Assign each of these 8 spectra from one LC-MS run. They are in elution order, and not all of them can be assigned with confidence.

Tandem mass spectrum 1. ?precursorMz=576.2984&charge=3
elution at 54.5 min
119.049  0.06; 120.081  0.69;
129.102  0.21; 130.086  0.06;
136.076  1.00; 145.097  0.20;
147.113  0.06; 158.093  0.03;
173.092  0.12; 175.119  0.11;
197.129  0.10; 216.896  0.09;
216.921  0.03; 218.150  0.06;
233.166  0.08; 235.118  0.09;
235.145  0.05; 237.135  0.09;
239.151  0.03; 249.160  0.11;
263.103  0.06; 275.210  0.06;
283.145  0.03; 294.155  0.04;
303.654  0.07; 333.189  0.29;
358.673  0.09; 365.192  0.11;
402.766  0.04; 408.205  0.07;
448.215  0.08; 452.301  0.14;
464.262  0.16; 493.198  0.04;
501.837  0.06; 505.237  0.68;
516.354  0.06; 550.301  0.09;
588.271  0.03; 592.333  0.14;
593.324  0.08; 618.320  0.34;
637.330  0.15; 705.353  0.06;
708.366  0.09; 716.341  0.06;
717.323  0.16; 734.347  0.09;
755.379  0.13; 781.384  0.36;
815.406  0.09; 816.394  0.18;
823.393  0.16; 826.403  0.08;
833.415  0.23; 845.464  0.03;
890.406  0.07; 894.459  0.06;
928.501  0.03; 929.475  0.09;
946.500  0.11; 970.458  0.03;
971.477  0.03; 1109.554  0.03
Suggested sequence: QLPHEEVIYIGDSAR (high)
Elemental formula: C76H119N21O25; Precursor mass error: +2.8 ppm; Cleavages seen: 8 of 14
Ions assigned: 136.076 immonium Y, 158.093 y1-NH3, 175.119 y1, 235.118 internal-PH, 333.189 y3, 358.673 b6-H2O(2+), 408.205 b7-H2O(2+), 448.215 y4, 505.237 y5, 618.320 y6, 705.353 internal-PHEEVI, 716.341 b6-H2O, 717.323 b6-NH3, 734.347 b6, 781.384 y7, 815.406 b7-H2O, 816.394 b7-NH3, 833.415 b7, 929.475 b8-NH3, 946.500 b8, 1109.554 b9
Likely interfering peptide: VHGAVQYFDASGFQAK [z=3] - 147.113 y1, 218.150 y2, 237.135 b2, 294.155 b3, 365.192 b4, 464.262 b5, 550.301 y5, 637.330 y6, 708.366 y7, 755.379 b7, 823.393 y8, 970.458 y9

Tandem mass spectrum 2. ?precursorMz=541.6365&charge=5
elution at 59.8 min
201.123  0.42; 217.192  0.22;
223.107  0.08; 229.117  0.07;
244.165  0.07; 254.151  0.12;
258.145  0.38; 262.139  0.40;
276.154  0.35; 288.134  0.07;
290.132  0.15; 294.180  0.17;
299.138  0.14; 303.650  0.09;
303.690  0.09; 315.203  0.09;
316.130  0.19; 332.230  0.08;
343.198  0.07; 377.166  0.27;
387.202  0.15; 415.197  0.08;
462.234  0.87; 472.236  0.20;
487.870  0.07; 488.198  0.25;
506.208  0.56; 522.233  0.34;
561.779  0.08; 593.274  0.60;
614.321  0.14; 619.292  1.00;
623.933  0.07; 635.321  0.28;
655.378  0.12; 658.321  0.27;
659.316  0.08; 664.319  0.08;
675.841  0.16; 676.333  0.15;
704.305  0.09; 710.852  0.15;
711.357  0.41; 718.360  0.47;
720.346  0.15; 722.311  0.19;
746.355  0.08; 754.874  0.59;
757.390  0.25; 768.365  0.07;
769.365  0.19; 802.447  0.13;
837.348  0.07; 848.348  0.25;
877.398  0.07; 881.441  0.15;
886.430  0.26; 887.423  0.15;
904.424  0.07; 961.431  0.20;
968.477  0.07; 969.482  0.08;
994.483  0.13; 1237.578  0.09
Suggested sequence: LSYRDPNDTHKYFDDDEMWEK (fairly high)
Elemental formula: C119H166N30O41S; Precursor mass error: -3.2 ppm; Cleavages seen: 9 of 20
Ions assigned: 201.123 b2, 223.107 y3-NH3(2+), 258.145 y2-H2O, 276.154 y2, 288.134 y4-H2O(2+), 415.197 b7-NH3(2+), 462.234 y3, 522.233 internal-SYRD, 593.274 y4, 635.321 b5, 664.319 b11(2+), 704.305 y5-H2O, 722.311 y5, 837.348 y6, 961.431 b8

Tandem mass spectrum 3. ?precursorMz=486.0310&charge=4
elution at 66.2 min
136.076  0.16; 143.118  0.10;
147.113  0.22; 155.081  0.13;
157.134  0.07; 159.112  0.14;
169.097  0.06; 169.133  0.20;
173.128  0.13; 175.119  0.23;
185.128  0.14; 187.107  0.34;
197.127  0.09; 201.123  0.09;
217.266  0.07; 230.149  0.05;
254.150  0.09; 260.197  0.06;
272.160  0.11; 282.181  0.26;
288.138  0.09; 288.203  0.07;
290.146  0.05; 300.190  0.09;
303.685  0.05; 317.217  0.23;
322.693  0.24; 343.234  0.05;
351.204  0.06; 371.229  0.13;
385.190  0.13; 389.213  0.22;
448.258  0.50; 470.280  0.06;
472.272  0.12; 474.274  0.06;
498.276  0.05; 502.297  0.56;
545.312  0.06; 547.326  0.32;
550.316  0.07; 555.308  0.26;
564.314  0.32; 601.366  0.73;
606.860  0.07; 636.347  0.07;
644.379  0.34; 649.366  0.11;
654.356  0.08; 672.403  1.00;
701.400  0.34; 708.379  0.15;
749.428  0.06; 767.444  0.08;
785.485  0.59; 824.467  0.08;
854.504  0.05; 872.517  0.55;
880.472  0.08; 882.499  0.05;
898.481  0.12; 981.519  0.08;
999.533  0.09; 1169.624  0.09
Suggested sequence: KTMIAIREPSLGPVMGIK (high)
Elemental formula: C86H153N23O23S2; Precursor mass error: -0.1 ppm; Cleavages seen: 12 of 17
Ions assigned: 147.113 y1, 159.112 y3(2+), 230.149 b2, 254.150 internal-GPV, 260.197 y2, 288.138 internal-VMG, 300.190 y3-NH3, 317.217 y3, 322.693 y6(2+), 351.204 y7(2+), 385.190 internal-GPVM, 448.258 y4, 472.272 b8(2+), 474.274 b4, 498.276 internal-PVMGI, 545.312 b5, 547.326 y5, 555.308 b10-H2O(2+), 564.314 b10(2+), 644.379 y6, 649.366 b12(2+), 701.400 y7
Likely interfering peptide: VSLAVLVDR [z=2] - 175.119 y1, 187.107 b2, 290.146 y2, 371.229 b4, 389.213 y3, 502.297 y4, 601.366 y5, 672.403 y6, 785.485 y7, 872.517 y8

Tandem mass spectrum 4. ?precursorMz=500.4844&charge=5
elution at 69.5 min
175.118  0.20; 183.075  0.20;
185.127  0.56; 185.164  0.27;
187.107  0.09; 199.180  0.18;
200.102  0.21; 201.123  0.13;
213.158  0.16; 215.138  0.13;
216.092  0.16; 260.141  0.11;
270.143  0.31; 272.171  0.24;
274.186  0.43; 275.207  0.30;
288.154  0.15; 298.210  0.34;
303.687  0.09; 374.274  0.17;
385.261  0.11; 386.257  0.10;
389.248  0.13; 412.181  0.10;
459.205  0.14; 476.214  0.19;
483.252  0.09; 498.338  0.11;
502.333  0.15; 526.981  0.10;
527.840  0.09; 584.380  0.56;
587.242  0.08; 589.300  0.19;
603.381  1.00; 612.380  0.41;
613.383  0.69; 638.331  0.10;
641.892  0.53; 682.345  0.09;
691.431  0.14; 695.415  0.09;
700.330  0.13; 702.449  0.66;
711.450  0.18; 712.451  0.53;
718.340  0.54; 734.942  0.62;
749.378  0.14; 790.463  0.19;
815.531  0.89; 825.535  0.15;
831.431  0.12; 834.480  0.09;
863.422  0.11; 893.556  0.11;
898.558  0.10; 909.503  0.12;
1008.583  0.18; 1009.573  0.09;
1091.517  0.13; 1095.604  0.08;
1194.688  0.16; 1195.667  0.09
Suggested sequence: MKTDIEIAQSVDLRPITNVVKK (high)
Elemental formula: C109H192N30O34S; Precursor mass error: -3.3 ppm; Cleavages seen: 13 of 21
Ions assigned: 260.141 b2, 275.207 y2, 374.274 y3, 459.205 internal-TDIE, 476.214 b4, 527.840 y9(2+), 584.380 y10(2+), 589.300 b5, 641.892 y11(2+), 691.431 y12(2+), 700.330 b6-H2O, 718.340 b6, 734.942 y13(2+), 790.463 y14-NH3(2+), 831.431 b7, 834.480 y15(2+), 898.558 y8

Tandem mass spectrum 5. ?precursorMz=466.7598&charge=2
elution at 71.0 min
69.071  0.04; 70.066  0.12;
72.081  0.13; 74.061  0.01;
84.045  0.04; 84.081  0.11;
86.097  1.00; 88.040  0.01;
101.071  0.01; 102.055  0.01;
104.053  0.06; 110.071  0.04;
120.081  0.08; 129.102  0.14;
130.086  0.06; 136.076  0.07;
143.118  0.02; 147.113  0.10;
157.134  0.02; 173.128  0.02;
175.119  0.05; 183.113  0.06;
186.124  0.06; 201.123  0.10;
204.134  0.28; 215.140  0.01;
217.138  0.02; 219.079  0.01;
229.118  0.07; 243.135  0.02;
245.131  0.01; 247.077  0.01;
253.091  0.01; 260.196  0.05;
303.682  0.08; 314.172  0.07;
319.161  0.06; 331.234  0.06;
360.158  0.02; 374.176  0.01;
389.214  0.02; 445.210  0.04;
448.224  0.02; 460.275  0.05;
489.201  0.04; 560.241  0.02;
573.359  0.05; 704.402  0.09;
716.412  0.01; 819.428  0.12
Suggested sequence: IDMLEALK (fairly high)
Elemental formula: C41H73N9O13S; Precursor mass error: +0.2 ppm; Cleavages seen: 7 of 7
Ions assigned: 84.045 immonium E-H2O, 84.081 immonium K-NH3, 86.097 immonium L/I, 88.040 immonium D, 102.055 immonium E, 104.053 immonium M, 129.102 y1-H2O, 130.086 y1-NH3, 147.113 y1, 201.123 a2, 215.140 internal-LE-CO, 217.138 internal-ML-CO, 229.118 b2, 243.135 internal-LE, 245.131 internal-ML, 260.196 y2, 314.172 internal-LEA, 331.234 y3, 360.158 b3, 374.176 internal-MLE, 445.210 internal-MLEA, 460.275 y4, 489.201 internal-DMLE, 573.359 y5, 704.402 y6, 819.428 y7

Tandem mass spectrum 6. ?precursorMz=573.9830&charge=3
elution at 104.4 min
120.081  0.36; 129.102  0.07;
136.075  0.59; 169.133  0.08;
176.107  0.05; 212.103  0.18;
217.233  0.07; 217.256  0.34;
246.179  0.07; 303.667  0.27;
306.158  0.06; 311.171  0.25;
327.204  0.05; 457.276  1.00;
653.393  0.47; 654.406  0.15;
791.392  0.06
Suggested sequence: FTSLLNDYLPVPNVK (fairly high)
Elemental formula: C81H126N18O23; Precursor mass error: +1.7 ppm; Cleavages seen: 4 of 14
Ions assigned: 120.081 immonium F, 129.102 y1-H2O, 136.075 immonium Y, 212.103 internal-PN, 246.179 y2, 311.171 internal-VPN, 327.204 y6(2+), 457.276 y4, 653.393 y6, 791.392 b7

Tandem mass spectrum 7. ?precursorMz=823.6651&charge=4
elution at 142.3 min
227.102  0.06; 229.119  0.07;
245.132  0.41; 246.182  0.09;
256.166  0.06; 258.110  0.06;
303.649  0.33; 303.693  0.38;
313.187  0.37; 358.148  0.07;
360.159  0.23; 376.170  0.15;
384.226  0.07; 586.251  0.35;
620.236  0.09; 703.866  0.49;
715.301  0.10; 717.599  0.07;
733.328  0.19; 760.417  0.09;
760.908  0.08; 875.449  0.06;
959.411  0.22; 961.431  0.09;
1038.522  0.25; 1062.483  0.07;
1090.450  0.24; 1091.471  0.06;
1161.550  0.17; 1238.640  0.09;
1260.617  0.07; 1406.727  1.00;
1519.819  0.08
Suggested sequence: IMMIDEPEMLDAAIAQLPASLYEHYTVVK (fairly high)
Elemental formula: C148H235N33O45S3; Precursor mass error: +1.1 ppm; Cleavages seen: 11 of 28
Ions assigned: 227.102 internal-EP, 229.119 internal-ID, 245.132 b2, 246.182 y2, 256.166 internal-AAI, 313.187 internal-IAQ, 360.159 internal-MID, 376.170 b3, 384.226 internal-AIAQ, 586.251 internal-PEMLD, 703.866 y12(2+), 733.328 b6, 760.417 y13(2+), 875.449 y7, 959.411 b8, 1038.522 y8, 1090.450 b9, 1238.640 y10, 1406.727 y12, 1519.819 y13

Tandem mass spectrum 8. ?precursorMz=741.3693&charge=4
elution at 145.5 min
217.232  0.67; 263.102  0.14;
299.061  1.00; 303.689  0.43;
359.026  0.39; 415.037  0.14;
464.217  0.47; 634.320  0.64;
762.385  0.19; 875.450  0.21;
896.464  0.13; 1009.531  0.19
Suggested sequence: AASIYKFDLLTGMVGEFDELQGIMGEK (low)
Ions assigned: 464.217 y4, 634.320 y6, 762.385 y7, 875.450 y8, 896.464 b8, 1009.531 b9

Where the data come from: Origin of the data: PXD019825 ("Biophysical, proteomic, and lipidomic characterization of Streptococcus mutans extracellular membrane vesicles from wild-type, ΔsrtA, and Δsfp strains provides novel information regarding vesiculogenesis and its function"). Origin (species): Streptococcus mutans serotype C. Conditions of this sample: material: cytoplasmic membrane; medium: Terleckyj defined medium; genotype: wild type. The sample was digested using trypsin. For these measurements the instrument was Q Exactive HF.